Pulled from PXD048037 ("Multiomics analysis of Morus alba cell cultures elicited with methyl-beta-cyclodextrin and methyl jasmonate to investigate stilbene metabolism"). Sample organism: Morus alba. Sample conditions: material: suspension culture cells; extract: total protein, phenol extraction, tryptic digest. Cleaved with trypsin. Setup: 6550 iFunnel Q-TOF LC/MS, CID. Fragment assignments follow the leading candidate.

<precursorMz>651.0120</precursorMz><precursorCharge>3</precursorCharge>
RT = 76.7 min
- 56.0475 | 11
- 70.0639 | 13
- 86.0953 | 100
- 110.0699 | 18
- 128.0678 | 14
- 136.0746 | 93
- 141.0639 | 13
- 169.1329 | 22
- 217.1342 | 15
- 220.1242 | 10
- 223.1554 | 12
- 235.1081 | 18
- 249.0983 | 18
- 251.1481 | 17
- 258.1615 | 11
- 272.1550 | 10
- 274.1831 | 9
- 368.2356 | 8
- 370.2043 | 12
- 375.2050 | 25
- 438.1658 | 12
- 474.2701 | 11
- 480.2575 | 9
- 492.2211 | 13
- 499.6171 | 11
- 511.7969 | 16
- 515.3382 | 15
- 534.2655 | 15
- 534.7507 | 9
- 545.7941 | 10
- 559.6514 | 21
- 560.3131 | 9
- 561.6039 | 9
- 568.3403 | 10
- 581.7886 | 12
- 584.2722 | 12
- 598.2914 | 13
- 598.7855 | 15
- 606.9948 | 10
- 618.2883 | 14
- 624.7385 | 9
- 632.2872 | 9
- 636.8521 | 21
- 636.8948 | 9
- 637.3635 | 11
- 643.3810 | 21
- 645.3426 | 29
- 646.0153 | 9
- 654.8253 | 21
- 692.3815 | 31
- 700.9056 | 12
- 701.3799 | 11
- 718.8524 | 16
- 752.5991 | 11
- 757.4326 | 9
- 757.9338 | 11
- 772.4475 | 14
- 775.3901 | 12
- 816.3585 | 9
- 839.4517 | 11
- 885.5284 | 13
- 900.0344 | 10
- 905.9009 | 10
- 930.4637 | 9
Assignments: 274.1831 -> y2; 515.3382 -> y4; 643.3810 -> y5; 885.5284 -> y7; 511.7969 -> y8 2+; 568.3403 -> y9 2+; 636.8521 -> y10 2+; 757.4326 -> y12 2+; 438.1658 -> b3; 816.3585 -> b6; 598.2914 -> b9 2+; 654.8253 -> b10 2+; 718.8524 -> b11 2+; 775.3901 -> b12 2+; 692.3815 -> y11-NH3 2+; 645.3426 -> prec-NH3 3+; 223.1554 -> int HI-CO; 251.1481 -> int HI; 86.0953 -> immonium L/I; 110.0699 -> immonium H; 136.0746 -> immonium Y; 757.9338 -> y12 2+ isotope
Rank 1: [Gln->pyro-Glu]-QYYLQHIHELQLQVR
Conf.: very high
Modifications: cyclisation to pyroglutamate on the N-terminus | Chemical formula: C90H135N25O24 | Precursor error: +1.5 ppm | Backbone bonds with an ion: 10 of 14 | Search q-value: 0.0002 | Stretches of unproven order: Q1-Y3, L4-Q5, V14-R15